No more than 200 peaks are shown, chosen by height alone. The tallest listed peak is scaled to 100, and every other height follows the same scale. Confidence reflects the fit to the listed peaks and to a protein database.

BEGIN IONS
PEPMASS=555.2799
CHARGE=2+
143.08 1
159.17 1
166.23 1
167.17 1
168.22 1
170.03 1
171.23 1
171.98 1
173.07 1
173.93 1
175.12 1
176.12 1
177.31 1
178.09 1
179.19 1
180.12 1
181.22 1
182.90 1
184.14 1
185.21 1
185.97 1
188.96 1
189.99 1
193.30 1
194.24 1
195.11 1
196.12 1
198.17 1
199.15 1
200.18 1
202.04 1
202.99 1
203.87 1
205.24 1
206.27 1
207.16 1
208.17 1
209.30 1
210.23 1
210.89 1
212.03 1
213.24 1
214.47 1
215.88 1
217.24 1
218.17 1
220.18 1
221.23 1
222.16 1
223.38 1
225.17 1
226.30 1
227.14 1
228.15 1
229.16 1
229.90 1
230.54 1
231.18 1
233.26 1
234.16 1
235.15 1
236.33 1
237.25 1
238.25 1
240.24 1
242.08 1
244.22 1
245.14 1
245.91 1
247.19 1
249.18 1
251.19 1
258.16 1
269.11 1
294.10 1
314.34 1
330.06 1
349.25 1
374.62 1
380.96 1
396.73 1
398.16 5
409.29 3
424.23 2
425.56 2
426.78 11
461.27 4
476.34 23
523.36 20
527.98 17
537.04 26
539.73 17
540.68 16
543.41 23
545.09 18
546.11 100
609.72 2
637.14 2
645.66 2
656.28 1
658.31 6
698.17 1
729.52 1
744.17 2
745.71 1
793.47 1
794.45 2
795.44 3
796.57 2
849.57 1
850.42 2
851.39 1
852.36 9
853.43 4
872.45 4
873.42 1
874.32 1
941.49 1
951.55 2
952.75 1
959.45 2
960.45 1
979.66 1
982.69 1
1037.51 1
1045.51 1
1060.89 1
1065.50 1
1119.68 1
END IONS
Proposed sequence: SAVGHEYQSK[Label:2H(4)]
Conf.: confident
Elemental formula: C47H68[2H]4N14O17
Calculated monoisotopic mass: 1108.5451 Da
Error: +0.1 ppm
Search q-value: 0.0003
Source protein: Src substrate cortactin (CTTN, Q14247)
Location: 98-107
Residues the ladder does not order: S1-A2, E6-Q8
Labelled peaks:
ion	m/z
precursor-H2O++	546.11
y8++	476.34
y7++	426.78
y7+	852.36
y5+	658.31
y6++	398.16
y7+ iso1	853.43
b8+	872.45
y6+	795.44
b9+	959.45
y8+	951.55
y6+ iso1	796.57
b8+ iso1	873.42
b9+ iso1	960.45

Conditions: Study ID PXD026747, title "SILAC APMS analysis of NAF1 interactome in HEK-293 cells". In terms of species, the sample is from Homo sapiens. Cleaved with trypsin. The measurements were made on LTQ Orbitrap Elite. MS2 resolution: low (0.5 m/z tolerance).